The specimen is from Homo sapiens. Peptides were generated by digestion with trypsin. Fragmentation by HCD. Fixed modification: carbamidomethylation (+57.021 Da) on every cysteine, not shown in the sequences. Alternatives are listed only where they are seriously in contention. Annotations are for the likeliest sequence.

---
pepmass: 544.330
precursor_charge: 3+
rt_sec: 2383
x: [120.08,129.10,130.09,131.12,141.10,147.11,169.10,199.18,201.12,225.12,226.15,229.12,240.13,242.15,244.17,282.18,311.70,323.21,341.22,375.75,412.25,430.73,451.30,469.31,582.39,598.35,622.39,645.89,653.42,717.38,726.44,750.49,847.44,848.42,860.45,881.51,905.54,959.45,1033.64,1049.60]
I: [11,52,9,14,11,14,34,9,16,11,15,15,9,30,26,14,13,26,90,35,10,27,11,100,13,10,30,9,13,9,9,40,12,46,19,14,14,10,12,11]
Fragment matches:
129.10 y1-H2O
130.09 y1-NH3
147.11 y1
201.12 a2
229.12 b2
282.18 internal PAI
323.21 internal PPK
375.75 y7^2+
412.25 internal KPSV
451.30 y4-H2O
469.31 y4
582.39 y5
598.35 b5
750.49 y7
881.51 b8
1033.64 y10
1049.60 b10
Leading candidate: LDLQKPSVPAIPPKK
Chance of being right: 90%
Other contenders: none in contention
PTMs: none
Calculated monoisotopic mass: 1629.9818 Da
Matched intensity: 46%
Bond coverage: 6 of 14
Species: Homo sapiens